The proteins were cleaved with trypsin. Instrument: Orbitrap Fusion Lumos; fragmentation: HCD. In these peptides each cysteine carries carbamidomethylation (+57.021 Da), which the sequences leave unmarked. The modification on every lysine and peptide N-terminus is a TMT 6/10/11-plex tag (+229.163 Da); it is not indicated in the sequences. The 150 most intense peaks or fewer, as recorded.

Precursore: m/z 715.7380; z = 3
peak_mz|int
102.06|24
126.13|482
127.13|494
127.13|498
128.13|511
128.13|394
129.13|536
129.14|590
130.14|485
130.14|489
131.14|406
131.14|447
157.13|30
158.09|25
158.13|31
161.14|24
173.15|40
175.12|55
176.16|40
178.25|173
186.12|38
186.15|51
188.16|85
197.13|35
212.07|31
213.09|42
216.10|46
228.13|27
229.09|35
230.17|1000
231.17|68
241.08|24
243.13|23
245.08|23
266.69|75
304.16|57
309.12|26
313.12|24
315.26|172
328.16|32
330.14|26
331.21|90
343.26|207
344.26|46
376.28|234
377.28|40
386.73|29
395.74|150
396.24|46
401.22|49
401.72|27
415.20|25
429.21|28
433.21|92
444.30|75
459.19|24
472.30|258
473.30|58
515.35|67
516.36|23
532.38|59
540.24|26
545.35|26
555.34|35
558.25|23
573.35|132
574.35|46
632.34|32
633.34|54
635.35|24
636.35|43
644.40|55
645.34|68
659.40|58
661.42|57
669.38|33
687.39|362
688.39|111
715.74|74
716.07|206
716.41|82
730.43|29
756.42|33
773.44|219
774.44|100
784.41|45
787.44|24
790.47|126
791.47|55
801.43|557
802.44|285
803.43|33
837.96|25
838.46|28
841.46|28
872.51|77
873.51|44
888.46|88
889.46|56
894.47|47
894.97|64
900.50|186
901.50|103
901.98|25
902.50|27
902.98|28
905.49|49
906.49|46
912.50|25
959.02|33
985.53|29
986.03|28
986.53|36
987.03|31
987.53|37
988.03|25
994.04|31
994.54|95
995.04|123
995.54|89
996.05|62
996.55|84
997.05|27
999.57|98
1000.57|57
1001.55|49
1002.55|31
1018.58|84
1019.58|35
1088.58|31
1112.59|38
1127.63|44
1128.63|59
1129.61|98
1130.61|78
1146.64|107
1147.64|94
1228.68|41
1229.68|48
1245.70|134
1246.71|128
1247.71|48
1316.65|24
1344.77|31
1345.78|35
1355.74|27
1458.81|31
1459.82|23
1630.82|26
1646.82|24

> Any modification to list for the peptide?
The answer is no.

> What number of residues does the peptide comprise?
14 amino acid residues.

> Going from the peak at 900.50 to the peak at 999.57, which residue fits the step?
The observed gap, 99.07, agrees with the residue mass of valine (V), 99.07.

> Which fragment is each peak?
m/z 376.28: y1+ +K
m/z 532.38: y2+ +R
m/z 266.69: y2++
m/z 661.42: y3+ +E
m/z 331.21: y3++
m/z 790.47: y4+ +E
m/z 395.74: y4++
m/z 905.49: y5+ +D
m/z 1018.58: y6+ +L
m/z 1146.64: y7+ +Q
m/z 1245.70: y8+ +V
m/z 1344.77: y9+ +V
m/z 1458.81: y10+ +N
m/z 901.98: y13++ +ETN
m/z 343.26: b1+ +L
m/z 472.30: b2+ +E
m/z 573.35: b3+ +T
m/z 687.39: b4+ +N
m/z 801.43: b5+ +N
m/z 900.50: b6+ +V
m/z 999.57: b7+ +V
m/z 1127.63: b8+ +Q
m/z 1355.74: b10+ +LD
m/z 515.35: y2-NH3+
m/z 644.40: y3-NH3+
m/z 773.44: y4-NH3+
m/z 386.73: y4-H2O++
m/z 888.46: y5-NH3+
m/z 1001.55: y6-NH3+
m/z 1128.63: y7-H2O+
m/z 1129.61: y7-NH3+
m/z 1228.68: y8-NH3+
m/z 555.34: b3-H2O+
m/z 669.38: b4-H2O+
m/z 784.41: b5-NH3+
m/z 315.26: a1+
m/z 444.30: a2+
m/z 545.35: a3+
m/z 659.40: a4+
m/z 872.51: a6+
m/z 715.74: p+++
m/z 216.10: int(TN)
m/z 228.13: int(VQ)
m/z 229.09: int(NN)
m/z 245.08: int(DE)
m/z 328.16: int(NNV)
m/z 330.14: int(TNN)
m/z 415.20: int(EER)
m/z 429.21: int(TNNV)
m/z 459.19: int(ETNN)
m/z 102.06: imm(E)
m/z 230.17: tag ion
m/z 126.13: tag reporter
m/z 127.13: tag reporter
m/z 127.13: tag reporter
m/z 128.13: tag reporter
m/z 128.13: tag reporter
m/z 129.13: tag reporter
m/z 129.14: tag reporter
m/z 130.14: tag reporter
m/z 130.14: tag reporter
m/z 131.14: tag reporter
m/z 131.14: tag reporter
m/z 231.17: tag ion iso1
m/z 344.26: b1+ iso1
m/z 377.28: y1+ iso1
m/z 396.24: y4++ iso1
m/z 473.30: b2+ iso1
m/z 516.36: y2-NH3+ iso1
m/z 574.35: b3+ iso1
m/z 688.39: b4+ iso1
m/z 774.44: y4-NH3+ iso1
m/z 791.47: y4+ iso1
m/z 802.44: b5+ iso1
m/z 803.43: b5+ iso2
m/z 873.51: a6+ iso1
m/z 889.46: y5-NH3+ iso1
m/z 901.50: b6+ iso1
m/z 906.49: y5+ iso1
m/z 1000.57: b7+ iso1
m/z 1002.55: y6-NH3+ iso1
m/z 1019.58: y6+ iso1
m/z 1130.61: y7-NH3+ iso1
m/z 1147.64: y7+ iso1
m/z 1229.68: y8-NH3+ iso1
m/z 1246.71: y8+ iso1
m/z 1247.71: y8+ iso2
m/z 1345.78: y9+ iso1
m/z 1459.82: y10+ iso1

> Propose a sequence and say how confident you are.
LETNNVVQLDEERK, 0.99

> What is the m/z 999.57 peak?
The peak at m/z 999.57 is b7+: the first 7 residues (LETNNVV), charge 1+.